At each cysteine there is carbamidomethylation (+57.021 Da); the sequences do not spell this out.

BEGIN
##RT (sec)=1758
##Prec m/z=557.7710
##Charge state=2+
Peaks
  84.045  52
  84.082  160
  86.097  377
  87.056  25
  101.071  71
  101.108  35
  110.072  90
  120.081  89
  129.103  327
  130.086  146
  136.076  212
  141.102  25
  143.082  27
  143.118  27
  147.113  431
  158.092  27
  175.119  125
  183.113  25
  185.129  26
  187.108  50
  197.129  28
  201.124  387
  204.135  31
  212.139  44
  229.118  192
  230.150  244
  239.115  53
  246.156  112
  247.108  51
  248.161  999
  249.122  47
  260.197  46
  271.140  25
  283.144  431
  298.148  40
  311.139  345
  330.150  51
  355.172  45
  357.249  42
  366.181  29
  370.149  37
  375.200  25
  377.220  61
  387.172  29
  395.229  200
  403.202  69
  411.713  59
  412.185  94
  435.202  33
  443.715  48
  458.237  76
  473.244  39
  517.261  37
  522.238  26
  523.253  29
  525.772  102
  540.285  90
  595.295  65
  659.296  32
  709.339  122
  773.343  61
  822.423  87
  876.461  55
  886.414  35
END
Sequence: DILNHM(+15.99)EAR
Confidence: 0.99
PTMs: oxidation on M6
Chemical formula: C45H75N15O16S
Bond coverage: 7 of 8
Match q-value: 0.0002
Protein: Arrestin C-terminal-like domain-containing protein (arrd-25, Q17624)
Species: Caenorhabditis elegans
Measured neutral mass: 1113.527 Da
Fragment assignments:
y1: 175.119
y2: 246.156
y3: 375.200
y4: 522.238
y5: 659.296
y5(2+): 330.150
y6: 773.343
y6(2+): 387.172
y7: 886.414
y7(2+): 443.715
b2: 229.118
b7(2+): 435.202
y1-NH3: 158.092
y4-CH4SO: 458.237
y5-CH4SO: 595.295
y6-CH4SO: 709.339
y6-CH4SO(2+): 355.172
y7-CH4SO: 822.423
y7-CH4SO(2+): 411.713
a2: 201.124
precursor-CH4SO(2+): 525.772
immonium E-H2O: 84.045
immonium L/I: 86.097
immonium N: 87.056
immonium H: 110.072

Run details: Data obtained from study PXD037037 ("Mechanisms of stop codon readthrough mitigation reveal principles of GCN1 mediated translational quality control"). The study covers Caenorhabditis elegans and Homo sapiens. enzyme=trypsin. MS/MS on Q Exactive HF, fragmentation by HCD.